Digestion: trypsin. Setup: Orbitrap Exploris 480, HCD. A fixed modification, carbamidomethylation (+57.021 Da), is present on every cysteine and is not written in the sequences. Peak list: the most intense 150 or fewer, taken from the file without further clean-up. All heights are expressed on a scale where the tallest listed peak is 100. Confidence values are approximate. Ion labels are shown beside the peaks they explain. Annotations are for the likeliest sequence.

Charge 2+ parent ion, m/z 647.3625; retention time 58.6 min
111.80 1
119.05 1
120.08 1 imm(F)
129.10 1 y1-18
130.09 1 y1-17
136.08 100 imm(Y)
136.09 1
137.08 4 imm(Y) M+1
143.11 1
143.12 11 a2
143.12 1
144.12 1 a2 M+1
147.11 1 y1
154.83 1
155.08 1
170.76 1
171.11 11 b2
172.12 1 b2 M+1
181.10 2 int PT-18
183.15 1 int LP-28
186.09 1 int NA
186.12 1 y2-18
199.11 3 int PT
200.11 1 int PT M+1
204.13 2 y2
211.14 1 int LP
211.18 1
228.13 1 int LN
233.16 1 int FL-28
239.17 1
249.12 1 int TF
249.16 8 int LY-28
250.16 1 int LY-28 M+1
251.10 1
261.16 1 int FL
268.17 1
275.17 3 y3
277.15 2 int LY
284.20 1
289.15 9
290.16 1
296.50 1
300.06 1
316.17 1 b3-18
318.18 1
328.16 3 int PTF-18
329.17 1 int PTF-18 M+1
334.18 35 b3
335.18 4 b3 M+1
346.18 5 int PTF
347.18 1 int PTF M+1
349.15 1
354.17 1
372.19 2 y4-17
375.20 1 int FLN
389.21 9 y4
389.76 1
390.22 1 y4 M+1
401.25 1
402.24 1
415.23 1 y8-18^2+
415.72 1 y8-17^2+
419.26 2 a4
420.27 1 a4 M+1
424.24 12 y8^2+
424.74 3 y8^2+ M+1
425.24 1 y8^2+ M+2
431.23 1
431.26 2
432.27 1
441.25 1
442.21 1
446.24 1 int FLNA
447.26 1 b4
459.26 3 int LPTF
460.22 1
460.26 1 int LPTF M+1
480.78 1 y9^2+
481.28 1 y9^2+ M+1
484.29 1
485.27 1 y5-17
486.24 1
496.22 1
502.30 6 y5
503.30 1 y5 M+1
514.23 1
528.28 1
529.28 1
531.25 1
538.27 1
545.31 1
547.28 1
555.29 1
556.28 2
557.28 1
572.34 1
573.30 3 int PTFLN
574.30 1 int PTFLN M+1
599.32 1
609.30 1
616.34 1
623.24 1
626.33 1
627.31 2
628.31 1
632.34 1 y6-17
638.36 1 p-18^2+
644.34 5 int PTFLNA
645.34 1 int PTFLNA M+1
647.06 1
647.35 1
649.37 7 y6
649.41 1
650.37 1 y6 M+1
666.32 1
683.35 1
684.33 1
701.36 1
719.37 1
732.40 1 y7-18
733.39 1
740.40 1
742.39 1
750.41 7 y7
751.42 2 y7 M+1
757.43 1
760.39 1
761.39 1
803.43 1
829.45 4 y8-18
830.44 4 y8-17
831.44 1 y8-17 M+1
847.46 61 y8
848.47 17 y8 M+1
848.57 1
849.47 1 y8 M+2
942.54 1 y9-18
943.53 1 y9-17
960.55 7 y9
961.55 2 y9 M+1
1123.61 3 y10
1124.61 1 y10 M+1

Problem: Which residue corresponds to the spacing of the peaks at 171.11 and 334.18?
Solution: Measured gap 163.07 versus residue mass 163.06: a match to tyrosine (Y).

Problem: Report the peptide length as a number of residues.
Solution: Number of residues: 12.

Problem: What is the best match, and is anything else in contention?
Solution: GLYLPTFLNAGK
Probability correct: 99%

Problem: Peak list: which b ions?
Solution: b2, b3 and b4.

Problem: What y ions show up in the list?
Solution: y1, y2, y3, y4, y5, y6, y7, y8, y9 and y10.

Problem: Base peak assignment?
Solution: The peak at m/z 136.08 belongs to imm(Y), i.e. the immonium ion of tyrosine.